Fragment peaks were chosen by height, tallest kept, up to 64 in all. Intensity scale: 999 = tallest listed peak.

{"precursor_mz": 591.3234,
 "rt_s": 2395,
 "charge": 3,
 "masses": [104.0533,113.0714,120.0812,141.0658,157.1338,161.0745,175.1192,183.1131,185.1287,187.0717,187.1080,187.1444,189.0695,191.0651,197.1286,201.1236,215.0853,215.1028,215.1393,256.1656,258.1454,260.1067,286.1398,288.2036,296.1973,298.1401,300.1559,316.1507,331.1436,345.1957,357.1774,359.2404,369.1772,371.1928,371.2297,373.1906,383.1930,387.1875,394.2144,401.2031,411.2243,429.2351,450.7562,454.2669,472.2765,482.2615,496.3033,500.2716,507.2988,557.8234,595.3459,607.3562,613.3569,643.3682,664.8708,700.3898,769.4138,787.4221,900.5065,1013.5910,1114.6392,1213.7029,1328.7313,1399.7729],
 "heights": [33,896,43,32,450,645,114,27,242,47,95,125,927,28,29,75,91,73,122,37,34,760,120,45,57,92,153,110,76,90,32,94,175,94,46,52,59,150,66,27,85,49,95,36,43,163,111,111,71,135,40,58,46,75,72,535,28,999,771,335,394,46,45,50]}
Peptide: GMAIADVTLLSGFHALR [99%]
Calculated monoisotopic mass: 1770.9451 Da | Share of listed intensity explained: 82% | Precursor neutral mass: 1770.948 Da | Residues the ladder does not order: G1-M2
Fragment ions: y1+ (175.1192); y2+ (288.2036); y3+ (359.2404); y4+ (496.3033); y5+ (643.3682); y6+ (700.3898); y7+ (787.4221); y7++ (394.2144); y8+ (900.5065); y8++ (450.7562); y9+ (1013.5910); y9++ (507.2988); y10+ (1114.6392); y10++ (557.8234); y11+ (1213.7029); y11++ (607.3562); y12+ (1328.7313); y12++ (664.8708); y13+ (1399.7729); b2+ (189.0695); b3+ (260.1067); b4+ (373.1906); y7-H2O+ (769.4138); a2+ (161.0745); a4+ (345.1957); internal AI-CO (157.1338); internal VT-H2O (183.1131); internal AI (185.1287); internal AD (187.0717); internal DV-CO (187.1080); internal TL-CO (187.1444); internal TL-H2O (197.1286); internal VT (201.1236); internal DV (215.1028); internal TL (215.1393); internal AIA (256.1656); internal LSG (258.1454); internal ADV (286.1398); internal DVT-H2O (298.1401); internal IAD (300.1559); internal DVT (316.1507); internal AIAD (371.1928); internal LLSG (371.2297); internal ADVT (387.1875); internal DVTL (429.2351); M immonium (104.0533); F immonium (120.0812)

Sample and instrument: Sample from Homo sapiens. The sample: material: blood plasma. Dissociation method: HCD.